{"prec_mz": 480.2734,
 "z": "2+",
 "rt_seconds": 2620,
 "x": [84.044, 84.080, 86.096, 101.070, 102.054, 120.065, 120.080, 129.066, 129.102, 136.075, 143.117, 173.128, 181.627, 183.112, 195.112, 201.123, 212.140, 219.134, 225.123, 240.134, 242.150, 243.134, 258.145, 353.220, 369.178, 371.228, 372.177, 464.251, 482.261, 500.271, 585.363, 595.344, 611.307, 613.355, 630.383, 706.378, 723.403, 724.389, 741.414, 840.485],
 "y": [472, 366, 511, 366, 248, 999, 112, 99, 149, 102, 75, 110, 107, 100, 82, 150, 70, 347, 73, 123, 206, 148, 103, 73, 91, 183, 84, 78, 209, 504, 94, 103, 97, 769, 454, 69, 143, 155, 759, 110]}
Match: KEIELQVT
Est. probability: 99%
Also possible: none close
Share of listed intensity explained: 80%; Bond coverage: 6 of 7; Neutral mass: 958.532 Da; Termini: one end was not made by the enzyme
Matched peaks:
ion	m/z
imm. E-H2O	84.044
imm. K-NH3	84.080
imm. L/I	86.096
imm. Q	101.070
y1-H2O	102.054
y1	120.065
y2-H2O	201.123
y2	219.134
int EI-H2O	225.123
b2-H2O	240.134
int LQ	242.150
int EI	243.134
b2	258.145
b3-H2O	353.220
b3	371.228
int EIE	372.177
b4-H2O	482.261
b4	500.271
a5	585.363
b5-H2O	595.344
b5	613.355
b6-H2O	723.403
b6-NH3	724.389
b6	741.414
b7	840.485

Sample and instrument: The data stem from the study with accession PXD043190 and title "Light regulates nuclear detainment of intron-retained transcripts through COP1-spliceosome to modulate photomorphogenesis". The analysed material came from Arabidopsis thaliana. Experimental condition: genotype: DCS2 overexpression (YFP tag); treatment: immunoprecipitation bait DCS2 (YFP tag). Protein digestion was performed with trypsin. Acquisition: HCD on Orbitrap Fusion.